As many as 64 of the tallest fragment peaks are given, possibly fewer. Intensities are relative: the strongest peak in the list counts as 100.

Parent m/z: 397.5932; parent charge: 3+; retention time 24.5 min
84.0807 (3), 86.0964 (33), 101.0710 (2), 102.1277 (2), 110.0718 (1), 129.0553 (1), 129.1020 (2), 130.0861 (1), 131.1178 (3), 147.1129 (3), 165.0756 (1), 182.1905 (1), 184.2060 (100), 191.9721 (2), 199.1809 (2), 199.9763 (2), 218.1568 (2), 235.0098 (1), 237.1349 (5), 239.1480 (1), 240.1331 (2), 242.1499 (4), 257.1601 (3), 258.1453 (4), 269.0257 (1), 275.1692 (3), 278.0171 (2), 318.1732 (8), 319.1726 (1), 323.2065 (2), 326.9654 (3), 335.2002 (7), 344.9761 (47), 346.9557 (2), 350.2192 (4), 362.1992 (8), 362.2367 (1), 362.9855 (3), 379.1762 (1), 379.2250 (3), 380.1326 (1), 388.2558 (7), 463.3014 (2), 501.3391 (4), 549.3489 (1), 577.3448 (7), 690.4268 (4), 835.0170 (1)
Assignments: 147.1129 y_1 +K, 275.1692 y_2 +Q, 388.2558 y_3 +I, 501.3391 y_4 +L, 237.1349 b_2 +VH, 350.2192 b_3 +L, 463.3014 b_4 +L, 577.3448 b_5 +N, 690.4268 b_6 +I, 129.1020 y_1-H2O, 130.0861 y_1-NH3, 257.1601 y_2-H2O, 258.1453 y_2-NH3, 549.3489 a_5, 84.0807 immonium K-NH3, 86.0964 immonium L/I, 101.0710 immonium Q, 110.0718 immonium H
Putative IDs:
#1 VHLLNILIQK [0.99]
PTMs: none; Chemical formula: C56H99N15O13; Monoisotopic mass: 1189.7547 Da; Error: +2.6 ppm; Matched intensity: 29%; Bond coverage: 8 of 9; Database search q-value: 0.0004; Observed mass: 1189.758 Da; Order not fixed by the main ion series: V1-H2

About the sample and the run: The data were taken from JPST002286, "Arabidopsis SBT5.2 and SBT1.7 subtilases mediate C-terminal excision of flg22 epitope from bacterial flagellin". The sample: organism: Arabidopsis thaliana; strain: Columbia; material: native 2D gel piece of submerged culture medium; genotype: wild type; medium: B5 liquid medium with 1% sucrose; extract: in-gel Lys-C/trypsin digest. The proteins underwent trypsin digestion. Fragmentation: HCD; instrument: Q Exactive.